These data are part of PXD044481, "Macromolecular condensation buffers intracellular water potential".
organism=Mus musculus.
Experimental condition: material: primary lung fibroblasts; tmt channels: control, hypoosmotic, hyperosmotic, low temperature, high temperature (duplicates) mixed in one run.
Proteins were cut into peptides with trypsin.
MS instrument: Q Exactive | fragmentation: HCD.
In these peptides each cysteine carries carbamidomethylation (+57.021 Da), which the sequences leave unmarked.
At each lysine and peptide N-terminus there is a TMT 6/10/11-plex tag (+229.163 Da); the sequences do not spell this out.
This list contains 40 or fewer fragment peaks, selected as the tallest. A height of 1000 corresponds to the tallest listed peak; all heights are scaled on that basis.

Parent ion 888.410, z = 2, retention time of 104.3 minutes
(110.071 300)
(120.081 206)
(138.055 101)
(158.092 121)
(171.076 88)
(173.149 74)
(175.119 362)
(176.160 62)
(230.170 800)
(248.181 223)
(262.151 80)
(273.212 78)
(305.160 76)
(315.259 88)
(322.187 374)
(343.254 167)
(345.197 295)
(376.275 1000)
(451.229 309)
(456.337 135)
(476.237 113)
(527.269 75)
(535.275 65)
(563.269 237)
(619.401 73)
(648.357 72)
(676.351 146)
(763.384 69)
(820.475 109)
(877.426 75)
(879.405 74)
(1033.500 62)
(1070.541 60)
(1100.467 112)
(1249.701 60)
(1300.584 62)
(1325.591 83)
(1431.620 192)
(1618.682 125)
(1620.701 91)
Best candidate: DMSISNTTMDEFR
Match confidence: almost certain
Modified residues: only the fixed ones
Monoisotopic mass: 1774.8069 Da
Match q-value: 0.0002
Stretches of unproven order: T7-D10
Fragment assignments: 175.119 (y1), 322.187 (y2), 451.229 (y3), 1100.467 (y9), 1300.584 (y11), 1431.620 (y12), 345.197 (b1), 476.237 (b2), 563.269 (b3), 676.351 (b4), 763.384 (b5), 877.426 (b6), 1325.591 (b10), 158.092 (y1-NH3), 305.160 (y2-NH3), 535.275 (a3), 648.357 (a4), 879.405 (precursor-H2O(2+)), 120.081 (Imm-F), 230.170 (whole tag)